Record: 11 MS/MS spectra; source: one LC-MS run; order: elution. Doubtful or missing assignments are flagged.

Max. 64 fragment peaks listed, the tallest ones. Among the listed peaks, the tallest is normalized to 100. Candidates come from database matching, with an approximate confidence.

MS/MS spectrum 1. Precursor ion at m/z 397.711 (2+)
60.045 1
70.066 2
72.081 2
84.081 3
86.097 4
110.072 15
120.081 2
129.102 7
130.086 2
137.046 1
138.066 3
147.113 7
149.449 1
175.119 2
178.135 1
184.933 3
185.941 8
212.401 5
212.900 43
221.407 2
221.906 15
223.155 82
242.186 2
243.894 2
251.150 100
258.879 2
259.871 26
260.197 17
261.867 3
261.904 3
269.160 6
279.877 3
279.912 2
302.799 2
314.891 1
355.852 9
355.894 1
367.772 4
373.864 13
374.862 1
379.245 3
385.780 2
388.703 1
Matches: unassigned

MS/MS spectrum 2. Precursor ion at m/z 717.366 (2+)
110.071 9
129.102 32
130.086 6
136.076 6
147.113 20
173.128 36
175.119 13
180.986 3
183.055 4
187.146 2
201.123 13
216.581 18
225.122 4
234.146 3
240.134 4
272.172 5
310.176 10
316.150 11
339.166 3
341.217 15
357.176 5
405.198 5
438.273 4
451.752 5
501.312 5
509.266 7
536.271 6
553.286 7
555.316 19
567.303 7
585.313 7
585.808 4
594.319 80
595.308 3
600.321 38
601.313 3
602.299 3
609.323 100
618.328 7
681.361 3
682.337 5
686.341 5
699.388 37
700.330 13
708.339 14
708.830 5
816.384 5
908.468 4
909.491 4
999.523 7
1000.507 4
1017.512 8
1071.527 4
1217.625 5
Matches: no peptide assigned

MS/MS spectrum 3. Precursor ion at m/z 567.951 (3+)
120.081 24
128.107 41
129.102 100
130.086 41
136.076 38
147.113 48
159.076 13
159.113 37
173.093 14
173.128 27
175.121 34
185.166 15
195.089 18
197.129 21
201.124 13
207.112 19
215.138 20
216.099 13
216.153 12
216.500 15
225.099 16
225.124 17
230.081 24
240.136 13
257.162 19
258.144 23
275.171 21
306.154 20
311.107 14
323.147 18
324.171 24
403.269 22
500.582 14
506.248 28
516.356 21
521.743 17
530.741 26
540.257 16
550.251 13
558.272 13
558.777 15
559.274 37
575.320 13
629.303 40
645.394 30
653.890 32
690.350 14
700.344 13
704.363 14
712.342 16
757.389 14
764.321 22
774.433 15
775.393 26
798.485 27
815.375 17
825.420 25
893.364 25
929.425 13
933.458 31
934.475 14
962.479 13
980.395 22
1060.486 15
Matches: unknown

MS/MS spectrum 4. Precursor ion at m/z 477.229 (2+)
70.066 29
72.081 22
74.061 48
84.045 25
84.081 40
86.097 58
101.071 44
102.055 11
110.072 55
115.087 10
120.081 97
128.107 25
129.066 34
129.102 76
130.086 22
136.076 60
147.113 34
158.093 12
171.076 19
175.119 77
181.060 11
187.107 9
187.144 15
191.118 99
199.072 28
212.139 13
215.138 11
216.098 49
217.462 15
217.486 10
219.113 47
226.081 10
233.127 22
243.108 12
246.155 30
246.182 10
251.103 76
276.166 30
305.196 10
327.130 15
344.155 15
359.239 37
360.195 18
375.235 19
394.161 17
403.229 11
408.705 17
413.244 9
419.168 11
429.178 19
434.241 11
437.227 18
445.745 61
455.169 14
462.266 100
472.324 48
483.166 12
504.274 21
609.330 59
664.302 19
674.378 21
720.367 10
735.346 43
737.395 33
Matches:
1. AFAC[+57.0215]TVER, probability 0.85
2. other, probability 0.15
Bond coverage: 5 of 7 | Source protein: Carbohydrate deacetylase (Ydjc, Q14BV6) | Order taken from the database: A1-F2, V6-E7
Annotated peaks: 72.081 immonium V, 74.061 immonium T, 84.045 immonium E-18, 102.055 immonium E, 120.081 immonium F, 158.093 y1-17, 175.119 y1, 191.118 a2, 219.113 b2, 403.229 y3, 504.274 y4, 664.302 y5, 735.346 y6
Likely interfering peptide: TNQFSVTR/2 at m/z 476.75, with 216.098 b2, 276.166 y2, 344.155 b3, 375.235 y3, 462.266 y4, 609.330 y5, 737.395 y6

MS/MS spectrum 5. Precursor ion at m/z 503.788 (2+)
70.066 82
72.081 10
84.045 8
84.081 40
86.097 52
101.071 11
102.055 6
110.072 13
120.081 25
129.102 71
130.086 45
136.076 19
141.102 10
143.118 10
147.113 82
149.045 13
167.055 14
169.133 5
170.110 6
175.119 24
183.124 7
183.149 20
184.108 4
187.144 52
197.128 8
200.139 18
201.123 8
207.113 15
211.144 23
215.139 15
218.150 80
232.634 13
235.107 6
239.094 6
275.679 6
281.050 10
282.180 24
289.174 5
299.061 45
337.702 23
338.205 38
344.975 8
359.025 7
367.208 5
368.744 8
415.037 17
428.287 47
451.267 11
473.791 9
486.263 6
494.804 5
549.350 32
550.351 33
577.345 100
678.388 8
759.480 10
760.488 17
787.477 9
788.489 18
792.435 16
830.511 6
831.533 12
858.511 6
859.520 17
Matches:
1. TLNQVLYR, probability 0.50
2. other, probability 0.50
Annotated peaks: 72.081 immonium V, 84.045 immonium Q-17, 86.097 immonium L/I, 101.071 immonium Q, 136.076 immonium Y, 175.119 y1, 187.144 a2, 197.128 b2-18, 215.139 b2, 451.267 y3, 678.388 y5, 792.435 y6

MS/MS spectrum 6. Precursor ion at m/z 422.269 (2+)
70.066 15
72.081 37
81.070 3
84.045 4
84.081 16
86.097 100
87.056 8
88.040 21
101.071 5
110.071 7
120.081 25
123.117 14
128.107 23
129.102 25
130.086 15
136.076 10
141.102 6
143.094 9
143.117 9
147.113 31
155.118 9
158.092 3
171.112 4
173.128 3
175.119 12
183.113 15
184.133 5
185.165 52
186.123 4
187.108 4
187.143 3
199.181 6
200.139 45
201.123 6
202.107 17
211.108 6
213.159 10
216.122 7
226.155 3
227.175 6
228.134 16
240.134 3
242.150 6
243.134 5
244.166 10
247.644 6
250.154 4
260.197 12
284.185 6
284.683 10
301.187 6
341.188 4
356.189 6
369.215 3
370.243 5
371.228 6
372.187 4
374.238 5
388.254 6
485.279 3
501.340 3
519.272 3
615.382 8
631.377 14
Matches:
1. VLGSINIK, probability 0.65
2. other, probability 0.35
Annotated peaks: 72.081 immonium V, 84.081 immonium K-17, 86.097 immonium L/I, 87.056 immonium N, 129.102 y1-18, 130.086 y1-17, 147.113 y1, 185.165 a2, 213.159 b2, 244.166 y4^2, 260.197 y2, 371.228 internal-LGSI, 372.187 internal-GSIN, 374.238 y3, 631.377 y6

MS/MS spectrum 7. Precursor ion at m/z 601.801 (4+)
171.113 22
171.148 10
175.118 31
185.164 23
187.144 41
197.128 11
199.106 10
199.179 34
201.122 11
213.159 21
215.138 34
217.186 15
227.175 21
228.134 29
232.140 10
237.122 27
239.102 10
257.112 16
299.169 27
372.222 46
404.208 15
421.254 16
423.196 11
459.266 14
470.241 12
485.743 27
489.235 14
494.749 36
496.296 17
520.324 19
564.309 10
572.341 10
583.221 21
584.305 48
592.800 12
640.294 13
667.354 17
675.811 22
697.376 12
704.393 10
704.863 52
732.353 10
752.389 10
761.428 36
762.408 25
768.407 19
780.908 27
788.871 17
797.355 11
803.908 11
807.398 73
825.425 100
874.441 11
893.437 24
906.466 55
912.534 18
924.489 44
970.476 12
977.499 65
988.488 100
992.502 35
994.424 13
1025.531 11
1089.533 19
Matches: no peptide assigned

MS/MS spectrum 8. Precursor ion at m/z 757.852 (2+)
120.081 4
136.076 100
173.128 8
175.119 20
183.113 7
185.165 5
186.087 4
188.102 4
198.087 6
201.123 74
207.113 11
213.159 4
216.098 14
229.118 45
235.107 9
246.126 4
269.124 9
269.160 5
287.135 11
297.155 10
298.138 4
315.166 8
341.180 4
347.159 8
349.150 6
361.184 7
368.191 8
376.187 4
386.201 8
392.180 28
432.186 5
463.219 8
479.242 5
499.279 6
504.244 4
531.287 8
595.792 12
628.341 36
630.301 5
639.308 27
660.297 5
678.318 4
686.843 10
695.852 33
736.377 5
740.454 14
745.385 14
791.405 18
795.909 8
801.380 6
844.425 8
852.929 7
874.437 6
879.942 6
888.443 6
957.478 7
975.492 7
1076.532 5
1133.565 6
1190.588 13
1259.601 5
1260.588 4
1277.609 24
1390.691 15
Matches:
1. QFLDFGSVNAC[+57.0215]EK, probability 0.30
2. other, probability 0.70
Annotated peaks: 120.081 immonium F, 504.244 b4

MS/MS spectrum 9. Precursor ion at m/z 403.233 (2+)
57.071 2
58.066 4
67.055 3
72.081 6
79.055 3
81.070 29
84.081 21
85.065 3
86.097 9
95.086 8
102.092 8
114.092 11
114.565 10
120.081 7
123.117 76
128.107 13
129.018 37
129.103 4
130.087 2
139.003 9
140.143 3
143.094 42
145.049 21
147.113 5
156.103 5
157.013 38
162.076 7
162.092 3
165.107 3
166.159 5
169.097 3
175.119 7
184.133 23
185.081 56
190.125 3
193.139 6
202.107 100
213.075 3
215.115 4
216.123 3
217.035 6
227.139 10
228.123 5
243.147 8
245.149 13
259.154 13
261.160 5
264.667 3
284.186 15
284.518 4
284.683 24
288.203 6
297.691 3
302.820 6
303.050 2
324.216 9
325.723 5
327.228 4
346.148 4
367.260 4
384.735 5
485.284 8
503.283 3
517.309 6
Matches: unassigned

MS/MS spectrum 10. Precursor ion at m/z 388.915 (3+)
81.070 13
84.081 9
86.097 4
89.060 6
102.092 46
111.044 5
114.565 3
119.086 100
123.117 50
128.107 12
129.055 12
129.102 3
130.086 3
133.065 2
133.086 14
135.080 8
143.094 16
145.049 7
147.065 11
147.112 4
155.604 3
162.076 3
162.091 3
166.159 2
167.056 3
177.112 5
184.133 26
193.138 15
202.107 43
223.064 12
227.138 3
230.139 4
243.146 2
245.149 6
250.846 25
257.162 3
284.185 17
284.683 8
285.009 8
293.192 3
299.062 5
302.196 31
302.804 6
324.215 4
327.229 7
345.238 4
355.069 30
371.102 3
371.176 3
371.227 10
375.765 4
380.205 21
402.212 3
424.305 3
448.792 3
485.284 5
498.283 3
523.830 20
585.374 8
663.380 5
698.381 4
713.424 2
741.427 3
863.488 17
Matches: no reliable match

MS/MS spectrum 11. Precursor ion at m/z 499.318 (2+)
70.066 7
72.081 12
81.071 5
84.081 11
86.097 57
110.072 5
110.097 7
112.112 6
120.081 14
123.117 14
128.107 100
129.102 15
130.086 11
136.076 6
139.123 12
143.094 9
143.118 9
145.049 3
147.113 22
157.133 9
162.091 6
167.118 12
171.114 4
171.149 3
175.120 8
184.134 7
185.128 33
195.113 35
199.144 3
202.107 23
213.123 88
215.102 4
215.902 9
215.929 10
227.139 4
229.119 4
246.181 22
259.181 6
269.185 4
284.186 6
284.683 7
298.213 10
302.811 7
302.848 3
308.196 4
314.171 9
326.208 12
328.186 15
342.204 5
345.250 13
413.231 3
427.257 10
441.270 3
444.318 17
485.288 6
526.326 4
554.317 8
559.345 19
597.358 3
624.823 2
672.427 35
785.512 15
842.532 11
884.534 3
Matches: no confident match

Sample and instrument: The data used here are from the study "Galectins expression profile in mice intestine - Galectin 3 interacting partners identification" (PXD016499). The sample is from Mus musculus. Sample conditions: strain: C57BL/6; material: jejunum enterocytes. The peptides result from digestion with trypsin. Ions fragmented via HCD.